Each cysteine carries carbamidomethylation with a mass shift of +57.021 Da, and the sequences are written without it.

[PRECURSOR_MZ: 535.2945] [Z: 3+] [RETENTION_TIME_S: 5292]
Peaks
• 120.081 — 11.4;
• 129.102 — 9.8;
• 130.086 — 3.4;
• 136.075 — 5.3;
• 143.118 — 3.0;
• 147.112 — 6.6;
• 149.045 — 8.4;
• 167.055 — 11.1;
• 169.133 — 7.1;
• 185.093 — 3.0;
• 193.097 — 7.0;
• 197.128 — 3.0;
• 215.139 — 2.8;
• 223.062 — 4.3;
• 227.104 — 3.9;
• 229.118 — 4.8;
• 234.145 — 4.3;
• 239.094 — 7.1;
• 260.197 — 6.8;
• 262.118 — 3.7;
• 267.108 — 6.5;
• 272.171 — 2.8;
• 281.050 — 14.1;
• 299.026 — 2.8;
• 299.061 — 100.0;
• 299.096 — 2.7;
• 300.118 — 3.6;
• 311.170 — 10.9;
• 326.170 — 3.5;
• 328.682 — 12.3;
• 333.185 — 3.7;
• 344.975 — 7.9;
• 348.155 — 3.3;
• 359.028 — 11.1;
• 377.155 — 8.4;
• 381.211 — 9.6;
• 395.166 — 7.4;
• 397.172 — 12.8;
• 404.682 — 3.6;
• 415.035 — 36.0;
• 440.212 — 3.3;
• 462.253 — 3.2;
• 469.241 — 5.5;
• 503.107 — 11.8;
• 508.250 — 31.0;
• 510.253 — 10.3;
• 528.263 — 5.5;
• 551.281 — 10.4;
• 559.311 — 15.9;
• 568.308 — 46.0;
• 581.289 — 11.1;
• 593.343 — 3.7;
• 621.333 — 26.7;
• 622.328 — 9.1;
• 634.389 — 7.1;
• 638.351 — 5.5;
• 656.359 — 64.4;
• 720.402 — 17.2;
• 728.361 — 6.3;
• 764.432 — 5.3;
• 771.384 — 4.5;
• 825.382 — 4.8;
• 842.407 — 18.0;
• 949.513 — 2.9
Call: HEQILVLDPPSDLK (very strong, 99%)
PTMs: none | Molecular formula: C72H118N18O23 | Error: -0.0 ppm | Intensity explained: 37% | Cleavages seen: 11 of 13 | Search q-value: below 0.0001 | Protein match: Vesicle-associated membrane protein-associated protein A (Vapa, Q9WV55) | Protein positions: 11-24 | Organism: Mus musculus | Observed mass: 1602.862 Da
Annotation: 129.102: y1-H2O+, 130.086: y1-NH3+, 147.112: y1+, 260.197: y2+, 267.108: b2+, 300.118: int(PSD), 311.170: b5++, 326.170: int(LDP), 328.682: y6++, 377.155: b3-H2O+, 395.166: b3+, 397.172: int(DPPS), 462.253: y4+, 508.250: b4+, 559.311: y5+, 593.343: a5+, 621.333: b5+, 638.351: y6-H2O+, 656.359: y6+, 720.402: b6+, 771.384: y7+
Apparently also in the isolation window: KNPEVPVNFAEFSK [z=3] - 234.145: y2+, 381.211: y3+, 469.241: b4+, 510.253: y4+, 568.308: b5+, 581.289: y5+, 728.361: y6+, 764.432: b7+, 842.407: y7+

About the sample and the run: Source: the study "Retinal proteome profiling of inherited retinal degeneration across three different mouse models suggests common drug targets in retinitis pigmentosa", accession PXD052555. The sample material stems from Mus musculus. Sample conditions: material: retina; genotype: Pde6b rd10 homozygous; health: retinitis pigmentosa model; time: postnatal day 38; setting: dark rearing to postnatal day 28, then cyclic light rearing for 9 days; sex: female. Protease for the digest: trypsin. The peptide ions were fragmented by HCD; the mass spectrometer was Q Exactive.